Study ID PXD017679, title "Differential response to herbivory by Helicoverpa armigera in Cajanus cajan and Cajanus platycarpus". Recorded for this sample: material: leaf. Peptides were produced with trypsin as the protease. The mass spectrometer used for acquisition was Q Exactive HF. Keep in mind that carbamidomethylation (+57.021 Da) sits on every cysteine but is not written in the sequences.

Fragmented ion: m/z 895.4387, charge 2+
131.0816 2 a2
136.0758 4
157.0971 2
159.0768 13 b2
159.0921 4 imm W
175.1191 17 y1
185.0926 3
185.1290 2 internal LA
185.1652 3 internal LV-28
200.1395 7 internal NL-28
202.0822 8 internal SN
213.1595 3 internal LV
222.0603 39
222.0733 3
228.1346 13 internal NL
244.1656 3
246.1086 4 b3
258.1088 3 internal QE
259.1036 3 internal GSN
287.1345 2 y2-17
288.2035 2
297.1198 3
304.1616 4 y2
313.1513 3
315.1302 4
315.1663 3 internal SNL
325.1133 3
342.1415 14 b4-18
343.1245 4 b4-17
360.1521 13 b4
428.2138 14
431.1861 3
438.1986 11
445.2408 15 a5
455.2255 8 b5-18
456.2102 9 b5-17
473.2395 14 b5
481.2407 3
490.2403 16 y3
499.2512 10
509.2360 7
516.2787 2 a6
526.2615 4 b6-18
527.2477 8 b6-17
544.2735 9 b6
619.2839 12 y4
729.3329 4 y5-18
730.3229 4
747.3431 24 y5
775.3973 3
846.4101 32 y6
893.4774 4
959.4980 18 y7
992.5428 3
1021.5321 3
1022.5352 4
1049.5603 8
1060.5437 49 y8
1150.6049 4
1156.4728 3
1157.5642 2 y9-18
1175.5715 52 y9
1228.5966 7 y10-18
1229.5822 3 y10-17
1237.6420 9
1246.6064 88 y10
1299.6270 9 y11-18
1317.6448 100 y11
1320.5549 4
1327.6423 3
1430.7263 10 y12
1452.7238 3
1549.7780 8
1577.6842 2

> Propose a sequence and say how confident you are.
TGSNLAADTLVQEWER
How sure: firm, 99%
Could also be: none in contention

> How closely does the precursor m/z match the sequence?
m/z calculated: 895.4394. Resulting error: -0.8 ppm.